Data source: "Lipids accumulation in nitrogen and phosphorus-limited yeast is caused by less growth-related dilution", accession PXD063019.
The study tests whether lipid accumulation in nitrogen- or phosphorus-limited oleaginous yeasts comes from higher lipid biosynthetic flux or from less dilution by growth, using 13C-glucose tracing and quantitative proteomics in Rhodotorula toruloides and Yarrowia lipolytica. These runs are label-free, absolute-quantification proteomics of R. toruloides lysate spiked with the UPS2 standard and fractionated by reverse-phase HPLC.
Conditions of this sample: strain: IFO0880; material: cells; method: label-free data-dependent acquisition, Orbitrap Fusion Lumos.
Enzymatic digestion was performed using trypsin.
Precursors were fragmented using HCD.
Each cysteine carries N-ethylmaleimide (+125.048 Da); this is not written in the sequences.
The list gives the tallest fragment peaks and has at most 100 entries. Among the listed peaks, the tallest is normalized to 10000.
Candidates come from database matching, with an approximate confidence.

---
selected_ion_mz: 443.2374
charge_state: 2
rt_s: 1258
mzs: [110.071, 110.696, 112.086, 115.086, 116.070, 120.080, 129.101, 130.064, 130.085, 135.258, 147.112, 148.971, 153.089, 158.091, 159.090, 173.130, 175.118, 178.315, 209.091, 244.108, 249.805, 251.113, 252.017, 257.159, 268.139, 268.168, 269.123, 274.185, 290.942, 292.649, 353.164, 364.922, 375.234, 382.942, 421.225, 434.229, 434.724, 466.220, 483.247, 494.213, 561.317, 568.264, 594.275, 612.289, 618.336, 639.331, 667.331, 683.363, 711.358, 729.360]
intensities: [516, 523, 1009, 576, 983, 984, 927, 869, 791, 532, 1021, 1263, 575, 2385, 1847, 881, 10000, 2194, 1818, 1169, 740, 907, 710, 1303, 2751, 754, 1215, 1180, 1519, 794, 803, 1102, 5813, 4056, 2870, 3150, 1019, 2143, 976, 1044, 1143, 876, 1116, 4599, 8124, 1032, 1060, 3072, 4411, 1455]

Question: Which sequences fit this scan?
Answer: (pyro)-QRGWTVR
How sure: 0.99

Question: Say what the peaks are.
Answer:
112.086	imm. R-NH3
158.091	y1-NH3+
159.090	imm. W
175.118	y1+
244.108	int. GW
251.113	b2-NH3+
257.159	y2-NH3+
268.139	b2+
274.185	y2+
375.234	y3+
434.229	precursor-H2O++
434.724	precursor-NH3++
494.213	b4-NH3+
561.317	y4+
594.275	b5-H2O+
612.289	b5+
618.336	y5+
683.363	a6+
711.358	b6+

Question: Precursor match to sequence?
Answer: The mass error is -1.6 ppm, as the calculated m/z is 443.2381.